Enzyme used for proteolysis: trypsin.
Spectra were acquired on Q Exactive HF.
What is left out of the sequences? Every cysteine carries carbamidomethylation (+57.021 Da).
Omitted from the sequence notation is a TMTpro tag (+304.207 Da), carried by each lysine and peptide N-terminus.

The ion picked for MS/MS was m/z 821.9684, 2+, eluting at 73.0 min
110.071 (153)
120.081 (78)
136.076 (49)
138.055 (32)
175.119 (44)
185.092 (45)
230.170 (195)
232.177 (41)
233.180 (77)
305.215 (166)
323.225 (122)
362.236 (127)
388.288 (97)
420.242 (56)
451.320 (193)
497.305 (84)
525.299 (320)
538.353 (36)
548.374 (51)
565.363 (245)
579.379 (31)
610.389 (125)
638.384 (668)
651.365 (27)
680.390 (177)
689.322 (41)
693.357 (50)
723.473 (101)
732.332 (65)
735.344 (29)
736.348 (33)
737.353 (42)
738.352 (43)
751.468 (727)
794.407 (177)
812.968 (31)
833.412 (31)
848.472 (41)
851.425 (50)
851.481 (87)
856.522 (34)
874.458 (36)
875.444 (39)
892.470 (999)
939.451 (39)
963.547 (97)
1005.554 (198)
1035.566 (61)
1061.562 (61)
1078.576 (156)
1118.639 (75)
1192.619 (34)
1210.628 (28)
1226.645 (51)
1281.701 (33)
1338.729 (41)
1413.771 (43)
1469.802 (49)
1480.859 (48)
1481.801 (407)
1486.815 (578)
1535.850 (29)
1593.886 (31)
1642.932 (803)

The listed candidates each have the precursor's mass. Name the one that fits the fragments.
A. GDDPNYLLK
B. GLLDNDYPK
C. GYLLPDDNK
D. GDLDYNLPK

C; GYLLPDDNK. Per candidate, the matched b and y ions number 4 for A, 5 for B, 14 for C and 5 for D.

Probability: 0.99
Fragment matches: 136.076 Imm-Y; 305.215 whole tag; 362.236 b1; 451.320 y1; 497.305 a2; 525.299 b2; 565.363 y2; 610.389 a3; 638.384 b3; 680.390 y3; 723.473 a4; 751.468 b4; 812.968 precursor-H2O++; 874.458 y5-H2O; 875.444 y5-NH3; 892.470 y5; 963.547 b6; 1005.554 y6; 1078.576 b7; 1118.639 y7; 1192.619 b8; 1281.701 y8; 1642.932 precursor